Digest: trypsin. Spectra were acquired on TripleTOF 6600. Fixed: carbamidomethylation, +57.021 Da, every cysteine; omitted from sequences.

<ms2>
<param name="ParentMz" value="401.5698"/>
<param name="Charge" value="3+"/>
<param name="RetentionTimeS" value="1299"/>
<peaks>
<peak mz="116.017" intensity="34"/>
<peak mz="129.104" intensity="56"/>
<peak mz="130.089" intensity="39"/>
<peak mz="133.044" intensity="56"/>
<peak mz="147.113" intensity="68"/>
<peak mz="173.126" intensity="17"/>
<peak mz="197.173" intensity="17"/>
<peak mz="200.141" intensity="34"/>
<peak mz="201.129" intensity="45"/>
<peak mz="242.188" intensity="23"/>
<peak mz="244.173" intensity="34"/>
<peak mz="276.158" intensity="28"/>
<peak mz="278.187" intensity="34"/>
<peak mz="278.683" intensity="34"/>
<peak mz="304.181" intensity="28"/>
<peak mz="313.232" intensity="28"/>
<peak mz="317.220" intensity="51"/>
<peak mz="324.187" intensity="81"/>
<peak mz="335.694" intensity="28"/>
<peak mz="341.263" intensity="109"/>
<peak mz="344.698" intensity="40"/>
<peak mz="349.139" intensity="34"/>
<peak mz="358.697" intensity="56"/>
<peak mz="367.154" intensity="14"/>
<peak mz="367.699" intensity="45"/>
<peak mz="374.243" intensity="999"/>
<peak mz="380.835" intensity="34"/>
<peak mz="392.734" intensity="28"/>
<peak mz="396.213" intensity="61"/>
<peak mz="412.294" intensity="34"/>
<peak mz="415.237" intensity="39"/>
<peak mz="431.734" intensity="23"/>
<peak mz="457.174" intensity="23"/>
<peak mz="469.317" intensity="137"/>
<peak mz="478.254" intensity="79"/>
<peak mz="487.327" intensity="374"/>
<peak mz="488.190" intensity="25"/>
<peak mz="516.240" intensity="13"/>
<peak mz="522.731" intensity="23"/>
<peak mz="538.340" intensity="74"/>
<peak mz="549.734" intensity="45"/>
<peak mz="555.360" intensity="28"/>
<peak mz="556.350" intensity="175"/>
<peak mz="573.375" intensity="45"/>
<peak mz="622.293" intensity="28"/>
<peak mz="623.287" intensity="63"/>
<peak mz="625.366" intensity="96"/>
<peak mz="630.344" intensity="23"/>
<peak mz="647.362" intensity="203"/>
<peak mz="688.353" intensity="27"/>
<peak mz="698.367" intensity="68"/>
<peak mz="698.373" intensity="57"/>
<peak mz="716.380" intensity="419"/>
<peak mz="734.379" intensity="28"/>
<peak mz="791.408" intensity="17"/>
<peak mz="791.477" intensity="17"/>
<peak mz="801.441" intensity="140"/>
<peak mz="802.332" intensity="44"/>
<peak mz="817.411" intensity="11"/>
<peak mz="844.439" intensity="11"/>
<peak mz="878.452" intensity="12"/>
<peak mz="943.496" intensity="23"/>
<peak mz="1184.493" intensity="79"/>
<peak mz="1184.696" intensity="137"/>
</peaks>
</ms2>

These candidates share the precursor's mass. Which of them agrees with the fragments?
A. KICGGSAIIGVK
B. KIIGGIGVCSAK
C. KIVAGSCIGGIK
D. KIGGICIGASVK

C fits best.

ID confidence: 0.99
What each peak is:
y1-H2O 129.104
y1-NH3 130.089
C(cam) immonium 133.044
y1 147.113
b2 242.188
b6(2+) 278.683
y3 317.220
y6(2+) 324.187
b3 341.263
b7(2+) 358.697
y7(2+) 367.699
y4 374.243
y8(2+) 396.213
b4 412.294
b8(2+) 415.237
y9(2+) 431.734
b5 469.317
y5 487.327
b6-H2O 538.340
b6 556.350
y6 647.362
b7-H2O 698.367
b7 716.380
y8 791.408
y9-H2O 844.439
b10 943.496